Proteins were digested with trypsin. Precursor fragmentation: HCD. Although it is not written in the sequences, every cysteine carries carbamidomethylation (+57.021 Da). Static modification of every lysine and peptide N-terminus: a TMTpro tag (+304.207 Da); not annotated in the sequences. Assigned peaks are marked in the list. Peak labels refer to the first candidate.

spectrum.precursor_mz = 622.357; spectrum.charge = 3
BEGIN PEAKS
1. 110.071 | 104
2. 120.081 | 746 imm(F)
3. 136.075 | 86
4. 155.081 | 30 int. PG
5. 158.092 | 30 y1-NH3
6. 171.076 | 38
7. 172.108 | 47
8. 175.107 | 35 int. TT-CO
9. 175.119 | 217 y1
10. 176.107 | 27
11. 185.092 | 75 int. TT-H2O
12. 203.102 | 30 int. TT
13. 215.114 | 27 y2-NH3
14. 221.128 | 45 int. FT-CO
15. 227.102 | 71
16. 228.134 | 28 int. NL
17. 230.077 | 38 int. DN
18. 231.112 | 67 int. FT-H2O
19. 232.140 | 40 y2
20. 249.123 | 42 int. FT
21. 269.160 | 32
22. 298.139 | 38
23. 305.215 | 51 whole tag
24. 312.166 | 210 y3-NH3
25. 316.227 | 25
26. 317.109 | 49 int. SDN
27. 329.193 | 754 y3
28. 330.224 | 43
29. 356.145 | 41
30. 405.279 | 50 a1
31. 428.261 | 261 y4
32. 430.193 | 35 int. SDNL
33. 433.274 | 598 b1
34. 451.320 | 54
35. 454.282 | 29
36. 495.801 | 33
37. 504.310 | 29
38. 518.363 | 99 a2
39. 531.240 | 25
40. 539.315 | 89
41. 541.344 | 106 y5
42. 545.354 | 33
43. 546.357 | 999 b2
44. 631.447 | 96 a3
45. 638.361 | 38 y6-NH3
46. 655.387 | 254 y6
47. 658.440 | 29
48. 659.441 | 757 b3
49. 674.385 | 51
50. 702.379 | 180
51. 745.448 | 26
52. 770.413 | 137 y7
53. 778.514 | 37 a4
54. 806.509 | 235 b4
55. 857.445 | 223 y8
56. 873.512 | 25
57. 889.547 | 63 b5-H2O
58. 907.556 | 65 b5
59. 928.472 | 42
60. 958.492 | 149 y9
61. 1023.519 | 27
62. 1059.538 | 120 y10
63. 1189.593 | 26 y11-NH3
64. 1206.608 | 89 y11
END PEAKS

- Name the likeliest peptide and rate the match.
  QLIFTTSDNLVPGR - 0.99

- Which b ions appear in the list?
  b1, b2, b3, b4 and b5.

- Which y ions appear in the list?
  y1, y2, y3, y4, y5, y6, y7, y8, y9, y10 and y11.

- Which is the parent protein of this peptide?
  Nuclear receptor subfamily 2 group C member 2 (NR2C2, P49116), residues 76 to 89.

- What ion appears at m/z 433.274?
  The ion b1 accounts for m/z 433.274: the first residue (Q), charge 1+.